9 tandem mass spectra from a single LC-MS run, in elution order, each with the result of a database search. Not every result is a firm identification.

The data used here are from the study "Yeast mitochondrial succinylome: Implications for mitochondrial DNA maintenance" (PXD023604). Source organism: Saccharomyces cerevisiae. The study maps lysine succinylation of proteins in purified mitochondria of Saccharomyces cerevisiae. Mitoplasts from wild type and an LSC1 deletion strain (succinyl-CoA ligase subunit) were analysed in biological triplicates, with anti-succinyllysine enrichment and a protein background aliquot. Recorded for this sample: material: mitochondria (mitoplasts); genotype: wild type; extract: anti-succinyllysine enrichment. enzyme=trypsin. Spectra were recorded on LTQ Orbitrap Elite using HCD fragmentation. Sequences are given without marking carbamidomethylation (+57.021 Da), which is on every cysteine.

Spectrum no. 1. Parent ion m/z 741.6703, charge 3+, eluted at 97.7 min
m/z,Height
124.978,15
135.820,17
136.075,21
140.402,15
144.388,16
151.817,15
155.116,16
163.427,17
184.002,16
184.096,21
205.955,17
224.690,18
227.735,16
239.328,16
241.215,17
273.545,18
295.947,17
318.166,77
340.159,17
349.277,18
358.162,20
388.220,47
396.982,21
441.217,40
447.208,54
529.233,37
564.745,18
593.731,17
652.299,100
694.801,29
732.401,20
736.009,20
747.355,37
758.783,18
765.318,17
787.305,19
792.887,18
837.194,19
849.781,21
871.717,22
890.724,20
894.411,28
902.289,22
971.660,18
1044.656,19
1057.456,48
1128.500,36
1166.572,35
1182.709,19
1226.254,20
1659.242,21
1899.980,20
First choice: WKK[+100.0160]EYPYAYM[+15.9949]EETPGSK, uncertain; or WK[+100.0160]KEYPYAYM[+15.9949]EETPGSK, uncertain
Protein: Acetolactate synthase catalytic subunit, mitochondrial (ILV2, P07342); Position in protein: 454-470; Measured neutral mass: 2221.989 Da
Fragment matches (best match): [(136.075, "immonium Y"), (388.220, "y(4)"), (529.233, "y(9)^2"), (564.745, "y(10)^2"), (694.801, "y(12)^2"), (747.355, "y(7)"), (1057.456, "y(9)"), (1128.500, "y(10)"), (1166.572, "b(8)")]

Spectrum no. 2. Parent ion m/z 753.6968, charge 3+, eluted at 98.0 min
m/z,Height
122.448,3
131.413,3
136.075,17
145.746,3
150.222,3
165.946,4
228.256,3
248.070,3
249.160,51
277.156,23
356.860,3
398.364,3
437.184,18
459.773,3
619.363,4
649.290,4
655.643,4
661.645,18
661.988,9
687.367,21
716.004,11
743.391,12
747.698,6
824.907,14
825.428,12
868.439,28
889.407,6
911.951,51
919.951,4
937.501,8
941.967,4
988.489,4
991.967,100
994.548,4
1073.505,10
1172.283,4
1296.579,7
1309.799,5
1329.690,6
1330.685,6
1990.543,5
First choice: LYCSSYGVQYTHIPSKQK[+100.0160], favoured; or LYCSSYGVQYTHIPSK[+100.0160]QK, outside chance
Protein: 2-oxoglutarate dehydrogenase, mitochondrial (KGD1, P20967); Position in protein: 207-224; Measured neutral mass: 2258.069 Da
Fragment matches (best match): [(136.075, "immonium Y"), (248.070, "internal-CS"), (249.160, "a(2)"), (277.156, "b(2)"), (437.184, "b(3)"), (661.645, "y(16)^3"), (687.367, "y(5)"), (716.004, "y(17)^3"), (743.391, "y(12)^2"), (747.698, "p-H2O^3"), (824.907, "y(13)^2"), (868.439, "y(14)^2"), (911.951, "y(15)^2"), (937.501, "y(7)"), (991.967, "y(16)^2"), (1073.505, "y(17)^2"), (1329.690, "y(10)"), (1330.685, "y(10)+i")]

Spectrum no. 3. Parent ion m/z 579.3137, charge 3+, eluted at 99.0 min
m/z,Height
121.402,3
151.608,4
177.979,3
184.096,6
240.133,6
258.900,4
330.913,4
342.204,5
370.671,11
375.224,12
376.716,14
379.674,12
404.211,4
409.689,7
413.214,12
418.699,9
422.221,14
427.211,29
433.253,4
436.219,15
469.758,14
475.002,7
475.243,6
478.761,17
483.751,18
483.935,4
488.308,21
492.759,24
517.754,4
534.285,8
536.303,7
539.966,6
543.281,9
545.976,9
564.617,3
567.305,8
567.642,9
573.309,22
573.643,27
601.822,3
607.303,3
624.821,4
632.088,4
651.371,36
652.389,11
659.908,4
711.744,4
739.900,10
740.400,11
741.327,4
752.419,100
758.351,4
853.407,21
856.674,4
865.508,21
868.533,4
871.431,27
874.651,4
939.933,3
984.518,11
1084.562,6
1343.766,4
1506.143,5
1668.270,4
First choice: EKDRNDLITYLKK[+100.0160], probable
Mods: succinylation on K13; Formula: C76H126N20O26; Explained intensity: 69%; Bonds covered: 8 of 12; Protein: Cytochrome c isoform 1 (CYC1, P00044); Position in protein: 94-106; Measured neutral mass: 1734.919 Da
Fragment matches: [(240.133, "b(2)-H2O"), (342.204, "internal-DLI"), (370.671, "b(6)-H2O^2"), (375.224, "y(2)"), (376.716, "y(5)^2"), (379.674, "b(6)^2"), (427.211, "b(7)-H2O^2"), (433.253, "y(6)^2"), (436.219, "b(7)^2"), (483.751, "b(8)-H2O^2"), (488.308, "y(3)"), (492.759, "b(8)^2"), (534.285, "b(9)-H2O^2"), (536.303, "y(12)^3"), (543.281, "b(9)^2"), (573.309, "p-H2O^3"), (573.643, "p-NH3^3"), (624.821, "b(10)^2"), (651.371, "y(4)"), (739.900, "y(11)^2"), (740.400, "y(11)^2+i"), (741.327, "b(6)-NH3"), (752.419, "y(5)"), (758.351, "b(6)"), (853.407, "b(7)-H2O"), (865.508, "y(6)"), (871.431, "b(7)"), (984.518, "b(8)")]

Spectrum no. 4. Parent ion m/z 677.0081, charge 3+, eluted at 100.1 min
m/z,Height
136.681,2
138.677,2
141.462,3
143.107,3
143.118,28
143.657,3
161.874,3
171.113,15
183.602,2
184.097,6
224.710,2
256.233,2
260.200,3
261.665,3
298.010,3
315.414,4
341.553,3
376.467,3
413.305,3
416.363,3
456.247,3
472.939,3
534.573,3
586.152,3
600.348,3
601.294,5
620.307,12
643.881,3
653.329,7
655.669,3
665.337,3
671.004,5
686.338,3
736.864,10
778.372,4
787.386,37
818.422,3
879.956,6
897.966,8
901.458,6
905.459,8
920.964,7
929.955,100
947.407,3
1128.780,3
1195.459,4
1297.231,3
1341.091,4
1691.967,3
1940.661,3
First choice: AVGK[+100.0160]TTTDHISM[+15.9949]AGPWLK, secure
Mods: succinylation on K4 and oxidation on M12; Formula: C89H141N23O29S; Explained intensity: 72%; Bonds covered: 10 of 17; Protein: Aconitate hydratase, mitochondrial (ACO1, P19414); Position in protein: 585-602; Measured neutral mass: 2028.002 Da
Fragment matches: [(143.118, "a(2)"), (171.113, "b(2)"), (260.200, "y(2)"), (456.247, "b(4)"), (600.348, "y(5)"), (601.294, "y(15)^3"), (620.307, "y(16)^3"), (653.329, "y(17)^3"), (655.669, "p-CH4SO^3"), (671.004, "p-H2O^3"), (686.338, "y(12)^2"), (736.864, "y(13)^2"), (778.372, "y(14)-H2O^2"), (787.386, "y(14)^2"), (818.422, "y(7)"), (901.458, "y(15)^2"), (905.459, "y(8)"), (920.964, "y(16)-H2O^2"), (929.955, "y(16)^2")]

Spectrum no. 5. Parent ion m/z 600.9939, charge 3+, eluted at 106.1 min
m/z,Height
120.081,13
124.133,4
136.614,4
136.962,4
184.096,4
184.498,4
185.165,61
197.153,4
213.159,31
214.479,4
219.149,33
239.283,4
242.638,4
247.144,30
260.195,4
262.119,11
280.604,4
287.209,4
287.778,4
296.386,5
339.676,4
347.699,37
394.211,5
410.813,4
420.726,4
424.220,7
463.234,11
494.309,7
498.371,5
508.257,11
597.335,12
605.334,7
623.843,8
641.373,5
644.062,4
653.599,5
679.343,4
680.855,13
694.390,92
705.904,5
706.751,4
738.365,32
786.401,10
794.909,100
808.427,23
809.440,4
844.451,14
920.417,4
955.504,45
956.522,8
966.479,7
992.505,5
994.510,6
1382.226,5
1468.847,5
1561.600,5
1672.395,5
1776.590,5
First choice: LVIDDQFNSKFPHIK, secure
Mods: none; Formula: C84H129N21O23; Explained intensity: 37%; Bonds covered: 7 of 14; Protein: Dihydrolipoyl dehydrogenase, mitochondrial (LPD1, P09624); Position in protein: 328-342; Measured neutral mass: 1799.960 Da
Fragment matches: [(120.081, "immonium F"), (185.165, "a(2)"), (213.159, "b(2)"), (260.195, "y(2)"), (494.309, "y(4)"), (641.373, "y(5)"), (680.855, "y(11)^2"), (738.365, "y(12)^2"), (786.401, "y(13)-NH3^2"), (794.909, "y(13)^2"), (844.451, "y(14)^2")]

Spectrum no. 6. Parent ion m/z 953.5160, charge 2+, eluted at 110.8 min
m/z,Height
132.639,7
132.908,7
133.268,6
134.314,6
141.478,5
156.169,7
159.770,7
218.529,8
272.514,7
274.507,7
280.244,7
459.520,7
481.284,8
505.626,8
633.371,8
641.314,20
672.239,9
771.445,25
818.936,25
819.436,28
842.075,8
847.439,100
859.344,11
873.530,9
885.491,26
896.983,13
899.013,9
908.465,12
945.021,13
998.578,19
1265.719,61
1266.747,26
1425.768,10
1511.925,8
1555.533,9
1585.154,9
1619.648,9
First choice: LVGPNCPGIINPATK[+100.0160]VR, secure
Mods: succinylation on K15; Formula: C83H140N24O25S; Explained intensity: 65%; Bonds covered: 8 of 16; Protein: Succinate--CoA ligase [ADP-forming] subunit alpha, mitochondrial (LSC1, P53598); Position in protein: 148-164; Measured neutral mass: 1905.017 Da
Fragment matches: [(481.284, "b(5)"), (633.371, "y(11)^2"), (641.314, "b(6)"), (771.445, "y(6)"), (818.936, "y(14)^2"), (819.436, "y(14)^2+i"), (847.439, "y(15)^2"), (885.491, "y(7)"), (896.983, "y(16)^2"), (908.465, "b(9)"), (945.021, "p-NH3^2"), (998.578, "y(8)"), (1265.719, "y(11)"), (1425.768, "y(12)")]

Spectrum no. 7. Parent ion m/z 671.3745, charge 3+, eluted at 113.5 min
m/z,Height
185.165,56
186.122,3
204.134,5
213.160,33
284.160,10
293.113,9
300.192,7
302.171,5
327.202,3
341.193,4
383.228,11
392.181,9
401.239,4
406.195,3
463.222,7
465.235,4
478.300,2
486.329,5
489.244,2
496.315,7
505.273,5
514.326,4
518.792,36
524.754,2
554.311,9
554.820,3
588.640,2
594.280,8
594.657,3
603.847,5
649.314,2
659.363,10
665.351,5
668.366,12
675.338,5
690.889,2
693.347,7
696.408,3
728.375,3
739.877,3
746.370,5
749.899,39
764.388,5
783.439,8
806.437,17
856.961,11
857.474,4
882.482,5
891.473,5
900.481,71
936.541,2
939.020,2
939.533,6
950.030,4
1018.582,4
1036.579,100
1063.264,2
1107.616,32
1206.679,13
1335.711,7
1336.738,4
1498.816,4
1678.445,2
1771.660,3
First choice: LVSTIYEVAPGVLTK[+100.0160]HGK, secure
Mods: succinylation on K15; Formula: C92H150N22O28; Explained intensity: 83%; Bonds covered: 12 of 17; Protein: Citrate synthase, mitochondrial (CIT1, P00890); Position in protein: 387-404; Measured neutral mass: 2011.102 Da
Fragment matches: [(185.165, "a(2)"), (186.122, "y(2)-H2O"), (204.134, "y(2)"), (213.160, "b(2)"), (284.160, "internal-STI-H2O"), (293.113, "internal-YE"), (300.192, "b(3)"), (302.171, "internal-STI"), (341.193, "y(3)"), (383.228, "b(4)-H2O"), (392.181, "internal-YEV"), (401.239, "b(4)"), (406.195, "internal-IYE"), (463.222, "internal-YEVA"), (465.235, "internal-STIY"), (486.329, "a(5)"), (496.315, "b(5)-H2O"), (514.326, "b(5)"), (518.792, "y(9)^2"), (554.311, "y(10)^2"), (603.847, "y(11)^2"), (668.366, "y(12)^2"), (749.899, "y(13)^2"), (783.439, "y(6)"), (806.437, "b(7)"), (856.961, "y(15)^2"), (891.473, "y(16)-H2O^2"), (900.481, "y(16)^2"), (939.533, "y(8)"), (1036.579, "y(9)"), (1107.616, "y(10)"), (1206.679, "y(11)"), (1335.711, "y(12)")]

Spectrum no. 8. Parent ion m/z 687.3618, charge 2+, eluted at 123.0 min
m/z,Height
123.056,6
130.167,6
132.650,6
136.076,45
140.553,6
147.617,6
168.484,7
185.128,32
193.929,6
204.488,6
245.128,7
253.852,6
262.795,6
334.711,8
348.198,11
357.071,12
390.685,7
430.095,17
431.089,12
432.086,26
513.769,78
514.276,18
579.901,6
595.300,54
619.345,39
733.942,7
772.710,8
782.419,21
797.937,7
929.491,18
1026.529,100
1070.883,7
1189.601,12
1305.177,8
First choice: IAYPFYPFK[+100.0160]K, favoured; or IAYPFYPFKK[+100.0160], outside chance
Protein: Small ribosomal subunit protein mS45 (MRPS35, P53292); Position in protein: 32-41; Measured neutral mass: 1372.709 Da
Fragment matches (best match): [(136.076, "immonium Y"), (185.128, "b(2)"), (245.128, "internal-PF"), (513.769, "y(7)^2"), (595.300, "y(8)^2"), (619.345, "y(4)"), (1026.529, "y(7)"), (1189.601, "y(8)")]

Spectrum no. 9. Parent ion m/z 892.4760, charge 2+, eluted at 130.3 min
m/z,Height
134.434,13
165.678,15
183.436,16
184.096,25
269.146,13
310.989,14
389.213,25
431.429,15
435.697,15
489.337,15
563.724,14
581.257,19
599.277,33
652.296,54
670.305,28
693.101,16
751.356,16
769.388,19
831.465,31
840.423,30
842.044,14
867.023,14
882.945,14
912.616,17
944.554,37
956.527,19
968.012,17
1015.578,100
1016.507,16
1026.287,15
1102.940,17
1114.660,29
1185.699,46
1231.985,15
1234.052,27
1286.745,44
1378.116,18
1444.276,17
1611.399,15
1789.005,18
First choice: [-17.0265]-QTGK[+100.0160]TAVALDTILNQK, probable
Mods: cyclisation to pyroglutamate on the N-terminus and succinylation on K4; Formula: C77H130N20O28; Explained intensity: 55%; Bonds covered: 7 of 15; Protein: ATP synthase subunit alpha, mitochondrial (ATP1, P07251); Position in protein: 209-224; Measured neutral mass: 1782.937 Da
Fragment matches: [(389.213, "y(3)"), (581.257, "b(5)-H2O"), (599.277, "b(5)"), (652.296, "b(6)-H2O"), (670.305, "b(6)"), (751.356, "b(7)-H2O"), (769.388, "b(7)"), (831.465, "y(7)"), (840.423, "b(8)"), (944.554, "y(8)"), (1015.578, "y(9)"), (1114.660, "y(10)"), (1185.699, "y(11)"), (1286.745, "y(12)")]